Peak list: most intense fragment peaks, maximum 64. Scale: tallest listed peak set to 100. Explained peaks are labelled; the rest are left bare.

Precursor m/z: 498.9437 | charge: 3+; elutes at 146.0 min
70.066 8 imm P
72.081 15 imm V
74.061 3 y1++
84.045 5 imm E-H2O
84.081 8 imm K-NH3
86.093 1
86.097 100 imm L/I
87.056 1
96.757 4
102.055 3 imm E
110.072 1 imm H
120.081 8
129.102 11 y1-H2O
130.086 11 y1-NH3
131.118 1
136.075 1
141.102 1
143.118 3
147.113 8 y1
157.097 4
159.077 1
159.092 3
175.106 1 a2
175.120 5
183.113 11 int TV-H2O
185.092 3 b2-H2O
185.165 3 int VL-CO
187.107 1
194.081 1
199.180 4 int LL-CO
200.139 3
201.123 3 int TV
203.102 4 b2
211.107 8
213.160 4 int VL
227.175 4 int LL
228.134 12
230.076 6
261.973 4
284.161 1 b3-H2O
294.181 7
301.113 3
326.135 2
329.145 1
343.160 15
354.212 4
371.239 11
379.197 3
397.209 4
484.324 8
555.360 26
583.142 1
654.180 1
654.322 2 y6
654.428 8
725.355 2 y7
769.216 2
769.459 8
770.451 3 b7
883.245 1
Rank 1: TTVLLLEAGPSHEK (fairly confident)
Error: +0.2 ppm | Cleavages seen: 4 of 13 | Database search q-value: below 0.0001 | From protein: Glucose-methanol-choline oxidoreductase N-terminal domain-containing protein (TRIADDRAFT_53208, B3RNL5) | Position in protein: 44-57 | Stretches of unproven order: V3-E7, G9-E13
Another precursor seems to contribute: LNDVAIPVR (2+), giving 175.120 is y1, 228.134 is b2, 343.160 is b3, 371.239 is y3, 484.324 is y4, 555.360 is y5, 654.428 is y6, 769.459 is y7

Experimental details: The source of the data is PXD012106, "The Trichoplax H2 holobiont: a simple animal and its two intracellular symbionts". The specimen is from Trichoplax sp. H2. Experimental condition: material: whole animals. The protease here was trypsin. Note that the data were acquired on Q Exactive with HCD fragmentation.